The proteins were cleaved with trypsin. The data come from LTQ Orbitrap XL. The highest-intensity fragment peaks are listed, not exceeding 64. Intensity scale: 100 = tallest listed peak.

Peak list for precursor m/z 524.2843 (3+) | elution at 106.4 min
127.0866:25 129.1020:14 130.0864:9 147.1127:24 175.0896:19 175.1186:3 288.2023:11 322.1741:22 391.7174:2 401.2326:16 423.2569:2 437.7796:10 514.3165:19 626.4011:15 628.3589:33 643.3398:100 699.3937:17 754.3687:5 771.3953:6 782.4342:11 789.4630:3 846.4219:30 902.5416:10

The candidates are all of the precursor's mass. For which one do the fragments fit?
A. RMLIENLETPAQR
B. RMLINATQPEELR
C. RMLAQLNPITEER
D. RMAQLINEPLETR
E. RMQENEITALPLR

Option B. Matching b and y ions: 3 for A, 9 for B, 2 for C, 1 for D and 2 for E.

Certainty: 0.99
Peak assignments: 175.1186 y1 | 288.2023 y2 | 643.3398 y5 | 322.1741 y5^2 | 771.3953 y6 | 401.2326 b3 | 514.3165 b4 | 628.3589 b5 | 699.3937 b6 | 754.3687 y6-NH3 | 782.4342 b7-H2O | 391.7174 b7-H2O^2